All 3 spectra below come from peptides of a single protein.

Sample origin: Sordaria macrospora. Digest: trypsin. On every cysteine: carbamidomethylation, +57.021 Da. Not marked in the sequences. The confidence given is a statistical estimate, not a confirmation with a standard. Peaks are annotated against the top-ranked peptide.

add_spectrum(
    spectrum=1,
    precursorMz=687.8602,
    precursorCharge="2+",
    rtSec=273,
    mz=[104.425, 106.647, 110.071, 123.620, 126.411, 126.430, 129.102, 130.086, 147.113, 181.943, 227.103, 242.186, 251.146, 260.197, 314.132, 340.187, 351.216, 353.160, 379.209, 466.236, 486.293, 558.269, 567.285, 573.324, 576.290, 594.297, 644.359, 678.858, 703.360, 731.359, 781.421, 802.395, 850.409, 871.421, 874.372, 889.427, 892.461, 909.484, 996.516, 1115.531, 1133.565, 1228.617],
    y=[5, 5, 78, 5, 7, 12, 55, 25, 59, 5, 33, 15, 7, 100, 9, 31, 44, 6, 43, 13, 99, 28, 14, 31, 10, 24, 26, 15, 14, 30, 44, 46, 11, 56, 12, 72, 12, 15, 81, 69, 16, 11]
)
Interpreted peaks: 110.071 -> immonium H | 129.102 -> y1-H2O+ | 130.086 -> y1-NH3+ | 147.113 -> y1+ | 227.103 -> internal PE | 242.186 -> y2-H2O+ | 260.197 -> y2+ | 314.132 -> internal SPE | 340.187 -> internal PEL | 351.216 -> a4+ | 353.160 -> internal HSQ | 379.209 -> b4+ | 466.236 -> b5+ | 486.293 -> y4+ | 558.269 -> b11++ | 567.285 -> y10++ | 573.324 -> y5+ | 576.290 -> b6-H2O+ | 594.297 -> b6+ | 644.359 -> y6+ | 678.858 -> p-H2O++ | 703.360 -> a7+ | 731.359 -> b7+ | 781.421 -> y7+ | 802.395 -> b8+ | 871.421 -> b9-H2O+ | 889.427 -> b9+ | 892.461 -> y8-NH3+ | 909.484 -> y8+ | 996.516 -> y9+ | 1115.531 -> b11+ | 1133.565 -> y10+ | 1228.617 -> b12+
Putative IDs:
#1 AGLHSQHASPELK, 99%

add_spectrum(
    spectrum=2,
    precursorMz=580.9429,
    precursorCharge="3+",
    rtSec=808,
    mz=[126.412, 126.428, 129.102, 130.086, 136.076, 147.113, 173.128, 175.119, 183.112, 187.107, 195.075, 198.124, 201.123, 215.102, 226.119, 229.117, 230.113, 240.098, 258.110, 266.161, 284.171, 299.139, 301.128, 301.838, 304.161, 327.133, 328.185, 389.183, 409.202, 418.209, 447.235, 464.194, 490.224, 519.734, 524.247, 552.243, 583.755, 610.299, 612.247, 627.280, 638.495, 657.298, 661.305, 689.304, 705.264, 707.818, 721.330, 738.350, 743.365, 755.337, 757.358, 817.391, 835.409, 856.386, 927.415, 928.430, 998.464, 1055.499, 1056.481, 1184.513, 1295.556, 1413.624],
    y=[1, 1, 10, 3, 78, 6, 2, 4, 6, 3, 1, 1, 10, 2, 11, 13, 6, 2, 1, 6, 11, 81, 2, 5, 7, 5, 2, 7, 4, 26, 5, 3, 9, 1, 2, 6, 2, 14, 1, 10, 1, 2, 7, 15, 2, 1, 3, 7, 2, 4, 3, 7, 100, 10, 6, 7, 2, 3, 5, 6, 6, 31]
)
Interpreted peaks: 175.119 -> y1+ | 201.123 -> a2+ | 229.117 -> b2+ | 304.161 -> y2+ | 328.185 -> b3+ | 490.224 -> y4+ | 519.734 -> y9-NH3++ | 583.755 -> y10-H2O++ | 627.280 -> y5+ | 755.337 -> y6+ | 856.386 -> y7+ | 927.415 -> y8+ | 1184.513 -> y10+ | 1295.556 -> y11-NH3+ | 1413.624 -> y12+
Putative IDs:
#1 LDVTQEQATQHGEER, 99%
Apparently also in the isolation window: YYPQYYHK, charge 2, m/z 581.27; its peaks: 147.113 -> y1+ | 284.171 -> y2+ | 327.133 -> b2+ | 447.235 -> y3+ | 552.243 -> b4+ | 610.299 -> y4+ | 738.350 -> y5+ | 835.409 -> y6+ | 998.464 -> y7+

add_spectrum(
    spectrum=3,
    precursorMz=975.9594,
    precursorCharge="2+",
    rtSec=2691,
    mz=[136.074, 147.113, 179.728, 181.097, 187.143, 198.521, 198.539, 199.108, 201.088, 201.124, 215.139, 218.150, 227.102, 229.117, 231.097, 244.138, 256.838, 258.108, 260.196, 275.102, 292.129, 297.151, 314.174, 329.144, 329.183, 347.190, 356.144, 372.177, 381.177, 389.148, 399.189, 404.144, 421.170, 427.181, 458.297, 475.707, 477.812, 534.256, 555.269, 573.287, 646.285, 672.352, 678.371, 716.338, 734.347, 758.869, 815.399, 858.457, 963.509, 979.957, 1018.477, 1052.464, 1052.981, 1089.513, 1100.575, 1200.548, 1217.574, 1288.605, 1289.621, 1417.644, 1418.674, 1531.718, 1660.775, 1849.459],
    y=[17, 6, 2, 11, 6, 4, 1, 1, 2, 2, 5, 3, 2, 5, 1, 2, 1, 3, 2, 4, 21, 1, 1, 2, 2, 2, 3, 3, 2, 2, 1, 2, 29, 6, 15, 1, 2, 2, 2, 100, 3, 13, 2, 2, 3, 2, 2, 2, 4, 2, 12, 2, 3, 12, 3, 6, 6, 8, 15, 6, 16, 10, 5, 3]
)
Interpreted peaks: 136.074 -> immonium Y | 147.113 -> y1+ | 199.108 -> internal PE-CO | 201.088 -> internal EA | 201.124 -> y2-NH3+ | 218.150 -> y2+ | 227.102 -> internal PE | 258.108 -> internal QE | 275.102 -> b2-NH3+ | 292.129 -> b2+ | 329.144 -> internal EAQ | 329.183 -> y3-H2O+ | 347.190 -> y3+ | 356.144 -> internal PEE | 372.177 -> internal EIE | 404.144 -> b3-NH3+ | 421.170 -> b3+ | 427.181 -> internal PEEA | 534.256 -> b4+ | 555.269 -> y5-H2O+ | 573.287 -> y5+ | 672.352 -> y6+ | 716.338 -> b6-H2O+ | 734.347 -> b6+ | 858.457 -> y8+ | 1018.477 -> y9+ | 1089.513 -> y10+ | 1200.548 -> y11-NH3+ | 1217.574 -> y11+ | 1288.605 -> y12+ | 1417.644 -> y13+
Putative IDs:
#1 YQEIEAQACSVVPEEAK, 99%

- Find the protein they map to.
  Uncharacterized protein (SMACR_01514, A0A8S8ZFA3).

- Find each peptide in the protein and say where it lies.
  YQEIEAQACSVVPEEAK (64-80), AGLHSQHASPELK (297-309), LDVTQEQATQHGEER (387-401).

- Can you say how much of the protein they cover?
  A total of 45 of 403 residues (11%).